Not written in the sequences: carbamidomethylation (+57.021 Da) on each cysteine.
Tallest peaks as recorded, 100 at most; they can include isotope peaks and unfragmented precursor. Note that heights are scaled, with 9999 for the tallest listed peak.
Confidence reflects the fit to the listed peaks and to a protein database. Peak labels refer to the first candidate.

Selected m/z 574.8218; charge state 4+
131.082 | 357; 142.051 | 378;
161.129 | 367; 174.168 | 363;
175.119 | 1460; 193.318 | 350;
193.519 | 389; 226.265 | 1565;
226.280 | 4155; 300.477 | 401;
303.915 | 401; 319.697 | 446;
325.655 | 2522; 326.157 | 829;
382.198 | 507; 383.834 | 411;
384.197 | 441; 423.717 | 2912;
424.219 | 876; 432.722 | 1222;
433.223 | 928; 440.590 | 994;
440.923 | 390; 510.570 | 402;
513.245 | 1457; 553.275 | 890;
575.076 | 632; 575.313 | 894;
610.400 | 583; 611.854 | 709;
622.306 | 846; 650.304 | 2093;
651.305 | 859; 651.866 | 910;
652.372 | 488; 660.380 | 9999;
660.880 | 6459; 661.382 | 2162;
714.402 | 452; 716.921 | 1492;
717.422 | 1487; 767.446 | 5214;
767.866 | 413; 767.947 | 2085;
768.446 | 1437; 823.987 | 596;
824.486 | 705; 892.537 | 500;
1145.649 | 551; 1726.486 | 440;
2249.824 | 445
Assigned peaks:
  175.12 y1
  325.66 b5++
  326.16 b5++ M+1
  382.20 b6++
  423.72 b7-H2O++
  424.22 b7-H2O++ M+1
  432.72 b7++
  433.22 b7++ M+1
  440.59 y12+++
  440.92 y12+++ M+1
  513.25 b4
  610.40 y5
  611.85 y11++
  622.31 a5
  650.30 b5
  651.31 b5 M+1
  651.87 y12-NH3++
  652.37 y12-NH3++ M+1
  660.38 y12++
  660.88 y12++ M+1
  661.38 y12++ M+2
  716.92 y13++
  717.42 y13++ M+1
  767.45 y14++
  767.95 y14++ M+1
  768.45 y14++ M+2
  823.99 y15++
  824.49 y15++ M+1
  892.54 y8
Potential peptides:
1. HFIDHLTIPSSRPGQPPLKR - 0.90
Modifications: none
Chemical formula: C104H166N32O27
Calculated mass: 2295.2600 Da
Precursor error: -0.8 ppm
Explained intensity: 78%
Measured neutral mass: 2295.258 Da
Residues the ladder does not order: H1-D4, S10-R12, P13-Q15, P16-K19

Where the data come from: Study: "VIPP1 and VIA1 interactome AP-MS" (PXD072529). Species listed for the study: Synechocystis sp. PCC 6803 and Chlamydomonas reinhardtii. Sample conditions: extract: co-immunoprecipitation eluate, in-gel trypsin digest. Enzyme: trypsin. For these spectra the fragmentation method was HCD.